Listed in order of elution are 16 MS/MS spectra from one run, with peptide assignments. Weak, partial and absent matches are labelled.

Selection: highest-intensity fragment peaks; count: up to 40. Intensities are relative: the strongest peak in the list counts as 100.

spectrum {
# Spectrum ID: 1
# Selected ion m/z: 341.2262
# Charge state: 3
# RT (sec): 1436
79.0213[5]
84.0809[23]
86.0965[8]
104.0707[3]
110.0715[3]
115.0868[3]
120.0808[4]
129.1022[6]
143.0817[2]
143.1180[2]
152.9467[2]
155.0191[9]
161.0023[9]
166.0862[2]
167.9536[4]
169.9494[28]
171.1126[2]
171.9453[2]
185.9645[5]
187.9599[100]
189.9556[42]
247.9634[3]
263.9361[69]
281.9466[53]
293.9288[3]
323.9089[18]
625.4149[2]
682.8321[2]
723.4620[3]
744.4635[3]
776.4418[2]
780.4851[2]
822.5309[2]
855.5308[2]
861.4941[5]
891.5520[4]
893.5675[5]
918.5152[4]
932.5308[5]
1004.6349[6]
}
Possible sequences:
1) KAVAVRKHL | 90%
Chemical formula: C46H84N16O10
Peaks accounted for: immonium K-NH3 (84.08); immonium L/I (86.10); immonium H (110.07); b6 (625.41); y6 (723.46); y7 (822.53); y8 (893.57)

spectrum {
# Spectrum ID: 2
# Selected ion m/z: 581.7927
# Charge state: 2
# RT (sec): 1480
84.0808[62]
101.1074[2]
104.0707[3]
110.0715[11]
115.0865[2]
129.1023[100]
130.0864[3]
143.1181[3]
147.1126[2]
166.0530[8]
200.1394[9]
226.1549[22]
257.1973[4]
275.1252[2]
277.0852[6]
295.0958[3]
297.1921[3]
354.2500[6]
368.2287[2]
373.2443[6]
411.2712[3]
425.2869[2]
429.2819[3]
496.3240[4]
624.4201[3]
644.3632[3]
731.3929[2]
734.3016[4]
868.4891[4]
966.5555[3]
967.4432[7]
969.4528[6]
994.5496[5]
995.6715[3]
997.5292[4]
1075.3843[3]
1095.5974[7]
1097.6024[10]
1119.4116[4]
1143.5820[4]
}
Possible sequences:
1) KTKAPQDVEM[+15.9949] | 90%
Chemical formula: C48H83N13O18S
Peaks accounted for: immonium K-NH3 (84.08); a1 (101.11); y1 (166.05); y2-H2O (277.09); y2 (295.10); b4-H2O (411.27); b4 (429.28); y6 (734.30); b8 (868.49); b9 (997.53)

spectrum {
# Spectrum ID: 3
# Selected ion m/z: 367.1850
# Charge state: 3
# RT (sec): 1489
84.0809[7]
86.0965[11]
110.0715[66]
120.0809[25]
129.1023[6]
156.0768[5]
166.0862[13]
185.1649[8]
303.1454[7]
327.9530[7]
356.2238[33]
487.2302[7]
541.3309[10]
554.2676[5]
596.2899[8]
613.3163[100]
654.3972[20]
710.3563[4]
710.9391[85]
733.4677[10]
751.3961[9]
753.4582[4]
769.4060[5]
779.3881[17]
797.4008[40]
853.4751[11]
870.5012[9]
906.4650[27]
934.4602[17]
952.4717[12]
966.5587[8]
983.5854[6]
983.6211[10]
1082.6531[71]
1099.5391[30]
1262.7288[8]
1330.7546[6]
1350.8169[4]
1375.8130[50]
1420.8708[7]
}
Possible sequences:
1) RARGGDPSHF | 90%
Chemical formula: C46H70N18O14
Peaks accounted for: immonium H (110.07); immonium F (120.08); y1 (166.09); y2 (303.15); y4 (487.23); b6-NH3 (596.29); b6 (613.32); a8 (769.41); b8-H2O (779.39); b8 (797.40); a9 (906.47); b9 (934.46); prec (1099.54)

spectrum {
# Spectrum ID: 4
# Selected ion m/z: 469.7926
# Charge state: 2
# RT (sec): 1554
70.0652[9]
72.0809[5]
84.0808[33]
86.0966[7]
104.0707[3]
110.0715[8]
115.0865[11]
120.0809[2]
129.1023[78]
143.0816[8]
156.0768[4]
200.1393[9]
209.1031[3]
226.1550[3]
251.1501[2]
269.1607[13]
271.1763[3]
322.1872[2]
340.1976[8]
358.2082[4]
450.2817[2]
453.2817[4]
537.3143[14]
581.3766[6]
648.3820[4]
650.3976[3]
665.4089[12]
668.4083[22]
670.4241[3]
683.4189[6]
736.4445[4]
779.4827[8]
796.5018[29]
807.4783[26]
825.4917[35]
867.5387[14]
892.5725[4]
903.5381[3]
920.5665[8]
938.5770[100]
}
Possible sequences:
1) AAKSKIAHL | 99%
Chemical formula: C42H75N13O11
Peaks accounted for: immonium K-NH3 (84.08); immonium L/I (86.10); immonium H (110.07); a2 (115.09); b2 (143.08); y2-H2O (251.15); y2 (269.16); b3 (271.18); y3-H2O (322.19); y3 (340.20); b4 (358.21); KIAH internal (450.28); y4 (453.28); y5 (581.38); y6-H2O (650.40); y6 (668.41); b7 (670.42); y7-NH3 (779.48); y7 (796.50); b8 (807.48); y8 (867.54); prec (938.58)

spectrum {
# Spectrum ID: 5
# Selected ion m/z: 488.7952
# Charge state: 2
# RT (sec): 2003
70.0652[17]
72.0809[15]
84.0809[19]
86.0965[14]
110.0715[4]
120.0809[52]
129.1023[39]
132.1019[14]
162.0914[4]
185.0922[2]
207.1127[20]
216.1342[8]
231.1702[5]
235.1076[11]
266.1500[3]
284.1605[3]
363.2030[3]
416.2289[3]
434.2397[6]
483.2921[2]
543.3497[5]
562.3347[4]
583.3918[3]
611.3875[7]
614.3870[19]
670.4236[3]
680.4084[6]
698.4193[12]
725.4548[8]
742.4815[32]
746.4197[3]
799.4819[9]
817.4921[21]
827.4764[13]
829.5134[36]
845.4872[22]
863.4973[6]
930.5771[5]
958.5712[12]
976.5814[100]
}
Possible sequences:
1) FSKAKPSVL | 99%
Chemical formula: C46H77N11O12
Peaks accounted for: immonium P (70.07); immonium V (72.08); immonium K-NH3 (84.08); immonium L/I (86.10); immonium F (120.08); y1 (132.10); PS internal (185.09); a2 (207.11); SK internal (216.13); y2 (231.17); b2 (235.11); PSV-H2O internal (266.15); PSV internal (284.16); b3 (363.20); b4-H2O (416.23); b4 (434.24); y5 (543.35); b5 (562.33); y6 (614.39); y7-NH3 (725.45); y7 (742.48); b7 (746.42); a8 (817.49); b8-H2O (827.48); y8 (829.51); b8 (845.49); prec (976.58)

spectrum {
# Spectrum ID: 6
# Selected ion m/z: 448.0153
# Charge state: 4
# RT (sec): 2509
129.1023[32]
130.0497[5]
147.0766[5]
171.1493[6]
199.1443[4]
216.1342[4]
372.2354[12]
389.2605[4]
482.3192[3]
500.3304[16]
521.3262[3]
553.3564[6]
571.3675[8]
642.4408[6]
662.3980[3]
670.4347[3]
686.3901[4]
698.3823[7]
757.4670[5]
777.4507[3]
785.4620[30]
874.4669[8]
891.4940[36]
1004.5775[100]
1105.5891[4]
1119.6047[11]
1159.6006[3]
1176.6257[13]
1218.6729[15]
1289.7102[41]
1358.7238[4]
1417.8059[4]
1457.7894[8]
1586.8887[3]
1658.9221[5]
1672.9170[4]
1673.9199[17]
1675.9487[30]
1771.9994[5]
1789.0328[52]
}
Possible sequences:
1) RSKKAVDWRLFRNI | 90%
Chemical formula: C81H133N27O19
Peaks accounted for: SK internal (216.13); b3 (372.24); b4-H2O (482.32); b4 (500.33); b5-H2O (553.36); b5 (571.37); a6 (642.44); y5 (662.40); b6 (670.43); a7 (757.47); b7 (785.46); y7 (1004.58); y8 (1119.60); y9 (1218.67); y10 (1289.71); y11 (1417.81); prec (1789.03)

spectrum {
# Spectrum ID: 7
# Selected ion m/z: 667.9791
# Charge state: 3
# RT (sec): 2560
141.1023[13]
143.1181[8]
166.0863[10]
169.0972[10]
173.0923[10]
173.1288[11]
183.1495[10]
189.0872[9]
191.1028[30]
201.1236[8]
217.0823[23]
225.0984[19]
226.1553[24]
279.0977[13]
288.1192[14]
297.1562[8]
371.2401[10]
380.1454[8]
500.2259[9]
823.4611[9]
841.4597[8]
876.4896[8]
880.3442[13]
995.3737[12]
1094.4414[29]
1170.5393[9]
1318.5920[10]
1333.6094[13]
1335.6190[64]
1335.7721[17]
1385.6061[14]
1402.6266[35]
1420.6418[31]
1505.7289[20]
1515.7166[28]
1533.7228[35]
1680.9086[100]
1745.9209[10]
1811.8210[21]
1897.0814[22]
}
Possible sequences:
1) HSGAFHNKYYQSIYDTA | 90%
Chemical formula: C91H124N24O28
Peaks accounted for: y2-H2O (173.09); y2 (191.10); b2 (225.10); y3-H2O (288.12); YDT internal (380.15); b5 (500.23); b11 (1333.61); b12-H2O (1402.63); b12 (1420.64); a13 (1505.73); b13-H2O (1515.72); b13 (1533.72); b15 (1811.82)

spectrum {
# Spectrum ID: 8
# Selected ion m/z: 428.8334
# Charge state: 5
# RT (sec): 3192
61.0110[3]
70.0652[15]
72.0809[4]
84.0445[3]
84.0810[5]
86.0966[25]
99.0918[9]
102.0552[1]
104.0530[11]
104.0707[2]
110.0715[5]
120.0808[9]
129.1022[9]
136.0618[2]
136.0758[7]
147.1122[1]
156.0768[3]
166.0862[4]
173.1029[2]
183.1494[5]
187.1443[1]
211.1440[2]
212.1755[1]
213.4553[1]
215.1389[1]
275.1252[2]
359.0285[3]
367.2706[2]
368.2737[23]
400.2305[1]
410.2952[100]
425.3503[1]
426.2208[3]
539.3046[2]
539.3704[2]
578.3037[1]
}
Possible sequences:
1) [-17.0265]-QKLEFLKKSMLLNYQHH | 60%
2) another sequence or form | 40%
Peaks accounted for: a1 (84.04); immonium K-NH3 (84.08); immonium L/I (86.10); immonium E (102.06); immonium M (104.05); immonium H (110.07); immonium F (120.08); immonium Y (136.08); y1 (156.08); y2-H2O (275.13)

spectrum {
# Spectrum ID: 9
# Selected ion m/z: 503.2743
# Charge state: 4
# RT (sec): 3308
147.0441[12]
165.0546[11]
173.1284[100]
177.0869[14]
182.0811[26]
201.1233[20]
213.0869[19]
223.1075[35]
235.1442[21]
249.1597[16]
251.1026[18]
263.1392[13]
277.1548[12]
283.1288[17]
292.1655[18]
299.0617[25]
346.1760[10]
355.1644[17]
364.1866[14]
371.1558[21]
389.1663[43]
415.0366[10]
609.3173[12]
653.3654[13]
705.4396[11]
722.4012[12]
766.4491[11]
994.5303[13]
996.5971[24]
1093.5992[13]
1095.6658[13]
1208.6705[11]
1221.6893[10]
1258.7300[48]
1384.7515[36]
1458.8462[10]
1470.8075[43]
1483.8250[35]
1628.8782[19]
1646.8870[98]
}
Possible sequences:
1) YSIYVYKVLKQVHPDTG | 99%
Chemical formula: C95H144N22O26
Peaks accounted for: SI-CO internal (173.13); y2 (177.09); SI internal (201.12); PD internal (213.09); a2 (223.11); YV-CO internal (235.14); IY-CO internal (249.16); b2 (251.10); YV internal (263.14); IY internal (277.15); YK internal (292.17); b3-H2O (346.18); b3 (364.19); y4-H2O (371.16); y4 (389.17); y9 (994.53); y10 (1093.60); y11 (1221.69); y12 (1384.75); y13 (1483.83); y14-H2O (1628.88); y14 (1646.89)

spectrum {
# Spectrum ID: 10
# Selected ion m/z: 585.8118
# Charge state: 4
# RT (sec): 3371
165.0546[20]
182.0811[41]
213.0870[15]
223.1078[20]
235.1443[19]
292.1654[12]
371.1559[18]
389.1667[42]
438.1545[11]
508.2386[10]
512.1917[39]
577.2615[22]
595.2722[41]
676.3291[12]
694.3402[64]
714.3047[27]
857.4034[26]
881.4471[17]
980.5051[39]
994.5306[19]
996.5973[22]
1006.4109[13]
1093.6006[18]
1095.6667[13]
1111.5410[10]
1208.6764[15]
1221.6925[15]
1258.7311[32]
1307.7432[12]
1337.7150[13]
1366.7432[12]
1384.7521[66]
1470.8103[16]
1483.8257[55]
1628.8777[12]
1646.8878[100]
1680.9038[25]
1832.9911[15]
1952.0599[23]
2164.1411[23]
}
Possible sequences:
1) KESYSVYVYKVLKQVHPDTG | 99%
Chemical formula: C108H166N26O32
Peaks accounted for: PD internal (213.09); YK internal (292.17); y4-H2O (371.16); y4 (389.17); b4 (508.24); b5-H2O (577.26); b5 (595.27); b6-H2O (676.33); b6 (694.34); b7 (857.40); y8 (881.45); y9 (994.53); y10 (1093.60); y11 (1221.69); y12-H2O (1366.74); y12 (1384.75); y13 (1483.83); y14-H2O (1628.88); y14 (1646.89); y16 (1832.99); b16 (1952.06); b18 (2164.14)

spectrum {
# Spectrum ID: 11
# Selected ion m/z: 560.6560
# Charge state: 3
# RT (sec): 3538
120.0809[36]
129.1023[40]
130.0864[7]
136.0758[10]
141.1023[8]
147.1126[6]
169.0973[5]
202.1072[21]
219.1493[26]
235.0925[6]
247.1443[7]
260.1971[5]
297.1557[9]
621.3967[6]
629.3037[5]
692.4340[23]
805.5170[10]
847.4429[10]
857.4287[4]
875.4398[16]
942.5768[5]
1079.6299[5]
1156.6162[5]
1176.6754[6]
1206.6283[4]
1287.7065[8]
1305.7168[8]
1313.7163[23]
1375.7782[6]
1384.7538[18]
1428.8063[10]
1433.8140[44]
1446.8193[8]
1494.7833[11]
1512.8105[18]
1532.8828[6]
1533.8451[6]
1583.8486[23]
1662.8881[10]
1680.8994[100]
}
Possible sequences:
1) FVKEFSHIAFLTIK | 99%
Chemical formula: C83H126N18O19
Peaks accounted for: immonium F (120.08); y1-H2O (129.10); y1-NH3 (130.09); y1 (147.11); a2 (219.15); b2 (247.14); y2 (260.20); y5 (621.40); y6 (692.43); y7 (805.52); a7 (847.44); b7-H2O (857.43); b7 (875.44); y8 (942.58); y10 (1176.68); b10 (1206.63); y11-H2O (1287.71); y11 (1305.72); y12 (1433.81); y13 (1532.88); b13 (1533.85)
Probable second peptide in the scan: PAQAPKRTQAPTKASE/3 at m/z 560.97, with b2 (169.10); y2 (235.09); b3 (297.16); y12 (1313.72); b13 (1375.78); y13 (1384.75); b14 (1446.82); y14 (1512.81); y15 (1583.85)

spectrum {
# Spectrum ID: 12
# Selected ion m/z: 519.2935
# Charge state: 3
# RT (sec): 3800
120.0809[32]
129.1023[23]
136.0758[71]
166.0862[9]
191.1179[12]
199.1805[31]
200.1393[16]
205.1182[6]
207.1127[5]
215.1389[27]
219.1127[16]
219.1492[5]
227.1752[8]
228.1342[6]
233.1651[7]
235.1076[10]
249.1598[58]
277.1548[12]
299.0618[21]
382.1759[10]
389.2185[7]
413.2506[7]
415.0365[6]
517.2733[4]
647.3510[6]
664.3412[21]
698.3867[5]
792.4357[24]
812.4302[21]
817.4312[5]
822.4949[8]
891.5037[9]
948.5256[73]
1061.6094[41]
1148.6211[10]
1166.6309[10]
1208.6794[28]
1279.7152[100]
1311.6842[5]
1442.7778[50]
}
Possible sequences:
1) LYAFIGVKFRNDL | 99%
Chemical formula: C75H114N18O18
Peaks accounted for: immonium F (120.08); immonium Y (136.08); AF-CO internal (191.12); YA-CO internal (207.11); AF internal (219.11); YA internal (235.11); a2 (249.16); b2 (277.15); YAF internal (382.18); AFIG internal (389.22); y4 (517.27); b6-H2O (647.35); y5 (664.34); y6 (792.44); y7 (891.50); y8 (948.53); y9 (1061.61); y10 (1208.68); y11 (1279.72); y12 (1442.78)

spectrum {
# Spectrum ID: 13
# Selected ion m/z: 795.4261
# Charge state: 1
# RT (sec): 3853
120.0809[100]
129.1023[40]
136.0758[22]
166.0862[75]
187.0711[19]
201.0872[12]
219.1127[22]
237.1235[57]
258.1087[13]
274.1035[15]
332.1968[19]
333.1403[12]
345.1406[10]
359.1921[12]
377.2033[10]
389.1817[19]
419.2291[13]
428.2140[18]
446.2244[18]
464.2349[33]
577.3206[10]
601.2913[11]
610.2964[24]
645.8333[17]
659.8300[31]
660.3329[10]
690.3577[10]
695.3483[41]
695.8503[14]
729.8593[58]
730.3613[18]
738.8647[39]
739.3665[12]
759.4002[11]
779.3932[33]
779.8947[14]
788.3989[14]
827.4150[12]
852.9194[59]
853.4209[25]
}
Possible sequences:
1) FAISASTV | 50%
2) FAISTGSL | 40%
More than one sequence is compatible with the scan.
Peaks accounted for (best match): immonium F (120.08); b2 (219.11); b3 (332.20); y4-H2O (359.19); y4 (377.20); b4 (419.23); y5-H2O (446.22); y5 (464.23); y6 (577.32); b7-H2O (660.33)

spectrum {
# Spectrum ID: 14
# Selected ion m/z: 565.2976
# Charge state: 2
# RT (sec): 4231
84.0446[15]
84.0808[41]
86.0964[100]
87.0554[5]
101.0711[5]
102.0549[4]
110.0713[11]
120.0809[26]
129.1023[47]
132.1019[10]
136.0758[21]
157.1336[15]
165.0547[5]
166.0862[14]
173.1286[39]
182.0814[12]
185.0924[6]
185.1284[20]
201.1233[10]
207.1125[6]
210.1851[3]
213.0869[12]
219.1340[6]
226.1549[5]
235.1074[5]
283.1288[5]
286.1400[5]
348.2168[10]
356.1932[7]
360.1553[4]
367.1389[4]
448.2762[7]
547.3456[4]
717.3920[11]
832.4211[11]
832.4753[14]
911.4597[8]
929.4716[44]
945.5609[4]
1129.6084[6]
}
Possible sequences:
1) SIPDFLTHSL | 99%
Chemical formula: C52H80N12O16
Peaks accounted for: immonium L/I (86.10); immonium H (110.07); immonium F (120.08); y1 (132.10); a2 (173.13); PD-CO internal (185.09); b2 (201.12); PD internal (213.09); y2 (219.13); y3 (356.19); PDF internal (360.16); y6 (717.39); y7 (832.42); b8 (911.46); y8 (929.47)
Probable second peptide in the scan: IAIGDLVKSTL/2 at m/z 565.35, with b2 (185.13); y4 (448.28); y5 (547.35); y8 (832.48); y9 (945.56)

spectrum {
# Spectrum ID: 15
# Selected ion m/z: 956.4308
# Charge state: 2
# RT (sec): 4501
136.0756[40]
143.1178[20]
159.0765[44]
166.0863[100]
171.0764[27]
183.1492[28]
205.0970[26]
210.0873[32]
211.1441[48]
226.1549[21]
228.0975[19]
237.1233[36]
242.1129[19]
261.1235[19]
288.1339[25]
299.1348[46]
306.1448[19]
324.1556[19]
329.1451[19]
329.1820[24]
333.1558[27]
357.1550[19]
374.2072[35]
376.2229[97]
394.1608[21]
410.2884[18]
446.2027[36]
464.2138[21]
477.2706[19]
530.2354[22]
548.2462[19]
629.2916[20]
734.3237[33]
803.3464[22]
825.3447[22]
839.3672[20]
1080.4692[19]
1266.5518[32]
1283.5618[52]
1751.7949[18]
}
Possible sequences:
1) FGQNTGFGTTSGGAFGTSAF | 90%
Chemical formula: C85H118N22O29
Peaks accounted for: y1 (166.09); b2 (205.10); y2 (237.12); y3-H2O (306.14); y3 (324.16); b3 (333.16); y5-H2O (464.21); b5-H2O (530.24); b5 (548.25); y6 (629.29); b7-H2O (734.32); b11-H2O (1080.47); b14 (1283.56)

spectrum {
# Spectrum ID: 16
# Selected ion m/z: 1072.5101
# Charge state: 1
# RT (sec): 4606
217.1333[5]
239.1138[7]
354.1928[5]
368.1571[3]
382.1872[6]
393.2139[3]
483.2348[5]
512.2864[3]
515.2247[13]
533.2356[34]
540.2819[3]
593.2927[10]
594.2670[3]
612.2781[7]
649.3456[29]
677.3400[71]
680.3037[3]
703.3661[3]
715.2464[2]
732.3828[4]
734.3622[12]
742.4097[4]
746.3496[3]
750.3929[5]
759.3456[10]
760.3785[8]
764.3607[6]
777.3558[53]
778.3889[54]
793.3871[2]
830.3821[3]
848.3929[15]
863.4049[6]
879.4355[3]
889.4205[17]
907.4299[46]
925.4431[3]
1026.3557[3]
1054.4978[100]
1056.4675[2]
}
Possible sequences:
1) [-17.0265]-QIAPFHTEF | 99%
Chemical formula: C52H69N11O14
Peaks accounted for: HT internal (239.11); HTE internal (368.16); PFH internal (382.19); b4 (393.21); PFHT internal (483.23); a5 (512.29); y4-H2O (515.22); y4 (533.24); b5 (540.28); PFHTE internal (612.28); a6 (649.35); b6 (677.34); y5 (680.30); a7 (750.39); y6-H2O (759.35); b7-H2O (760.38); y6 (777.36); b7 (778.39); y7-H2O (830.38); y7 (848.39); a8 (879.44); b8-H2O (889.42); b8 (907.43); prec-H2O (1054.50)

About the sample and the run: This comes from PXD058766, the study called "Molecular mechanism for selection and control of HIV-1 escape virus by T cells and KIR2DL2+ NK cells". The study's record names Homo sapiens and Human immunodeficiency virus 1. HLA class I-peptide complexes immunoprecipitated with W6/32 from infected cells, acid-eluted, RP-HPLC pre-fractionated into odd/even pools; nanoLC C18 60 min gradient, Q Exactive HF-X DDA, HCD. The workflow contained no protease digestion step.